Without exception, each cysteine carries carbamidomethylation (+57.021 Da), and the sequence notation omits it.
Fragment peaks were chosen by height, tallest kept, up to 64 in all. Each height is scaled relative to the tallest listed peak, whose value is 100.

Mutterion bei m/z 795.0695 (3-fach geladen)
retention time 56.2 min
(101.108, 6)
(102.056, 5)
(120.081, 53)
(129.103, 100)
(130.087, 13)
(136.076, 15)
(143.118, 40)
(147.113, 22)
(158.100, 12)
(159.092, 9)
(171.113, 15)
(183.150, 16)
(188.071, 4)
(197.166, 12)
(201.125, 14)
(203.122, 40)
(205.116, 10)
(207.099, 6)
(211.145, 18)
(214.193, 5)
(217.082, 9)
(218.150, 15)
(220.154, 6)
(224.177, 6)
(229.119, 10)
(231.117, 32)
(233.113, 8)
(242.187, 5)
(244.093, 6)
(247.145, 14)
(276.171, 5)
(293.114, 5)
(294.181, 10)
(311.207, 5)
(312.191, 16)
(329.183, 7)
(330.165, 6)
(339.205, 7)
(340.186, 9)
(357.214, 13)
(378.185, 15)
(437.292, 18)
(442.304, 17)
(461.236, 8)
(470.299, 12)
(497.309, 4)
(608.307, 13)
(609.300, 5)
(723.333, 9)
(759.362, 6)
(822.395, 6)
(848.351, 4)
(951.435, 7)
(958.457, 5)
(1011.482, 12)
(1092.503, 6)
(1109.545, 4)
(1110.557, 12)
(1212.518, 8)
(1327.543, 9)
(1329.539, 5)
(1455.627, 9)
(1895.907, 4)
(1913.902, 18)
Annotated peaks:
y1	147.113
y2	218.150
y4	461.236
y5	608.307
y6	723.333
y7	822.395
y8	951.435
y10	1212.518
y11	1327.543
y16	1913.902
b2	242.187
b3	357.214
b4	470.299
y1-H2O	129.103
y1-NH3	130.087
y2-NH3	201.125
y3-H2O	329.183
y3-NH3	330.165
y16-H2O	1895.907
b2-H2O	224.177
b3-H2O	339.205
b3-NH3	340.186
a1	101.108
a2	214.193
a4	442.304
internal PLT-H2O	294.181
internal PLT	312.191
immonium E	102.056
immonium F	120.081
First choice: KLDIPLTFKDCTEVDFNEAK
How sure: high
Molecular formula: C106H167N25O35S; Precursor error: +3.8 ppm; Bond coverage: 12 of 19; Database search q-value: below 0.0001; Neutral mass: 2382.187 Da; Residues whose order the peaks leave open: K1-L2, P5-K9, C11-T12, N17-E18

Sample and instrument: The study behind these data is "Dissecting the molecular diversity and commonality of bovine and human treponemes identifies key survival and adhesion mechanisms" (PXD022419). Conditions of this sample: material: cell pellet. Digestion was done with trypsin. Measured on Q Exactive.